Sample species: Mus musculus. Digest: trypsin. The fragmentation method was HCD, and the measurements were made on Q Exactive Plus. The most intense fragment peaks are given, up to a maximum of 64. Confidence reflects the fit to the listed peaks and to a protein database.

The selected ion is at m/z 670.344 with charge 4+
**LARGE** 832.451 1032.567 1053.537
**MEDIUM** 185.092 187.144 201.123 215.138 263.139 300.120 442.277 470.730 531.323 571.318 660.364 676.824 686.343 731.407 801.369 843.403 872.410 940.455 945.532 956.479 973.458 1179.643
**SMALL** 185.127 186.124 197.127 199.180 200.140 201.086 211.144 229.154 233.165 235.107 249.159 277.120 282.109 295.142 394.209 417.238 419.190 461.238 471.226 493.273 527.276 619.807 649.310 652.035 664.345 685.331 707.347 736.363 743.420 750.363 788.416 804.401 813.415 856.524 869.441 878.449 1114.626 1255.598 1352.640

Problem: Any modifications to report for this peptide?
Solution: No, there is none to report.

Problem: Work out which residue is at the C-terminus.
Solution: R, arginine.

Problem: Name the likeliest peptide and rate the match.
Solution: PSALASHFELPSDFFSLTAEEVKR
Est. probability: 99%

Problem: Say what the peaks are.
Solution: 531.32: y4, 660.36: y5, 731.41: y6, 832.45: y7, 945.53: y8, 1032.57: y9, 1179.64: y10, 813.42: y14^2, 185.09: b2, 527.28: b6, 664.35: b7, 940.46: b9, 470.73: b9^2, 1053.54: b10, 1352.64: b13, 676.82: b13^2, 750.36: b14^2, 804.40: y14-H2O^2, 185.13: internal AL, 187.14: internal LT-CO, 197.13: internal LT-H2O, 201.09: internal AE, 201.12: internal SL, 211.14: internal LP, 215.14: internal LT, 235.11: internal FS, 277.12: internal FE, 282.11: internal PSD-H2O, 295.14: internal FF, 300.12: internal PSD

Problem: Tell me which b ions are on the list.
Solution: b2, b6, b7, b9, b10, b13 and b14.

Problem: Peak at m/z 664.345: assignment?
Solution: m/z 664.345 = b7; the first 7 residues (PSALASH), charge 1+.

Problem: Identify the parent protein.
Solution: UBX domain-containing protein 6 (Ubxn6, Q99PL6), residues 279 to 302.

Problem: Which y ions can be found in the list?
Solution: y4, y5, y6, y7, y8, y9, y10 and y14.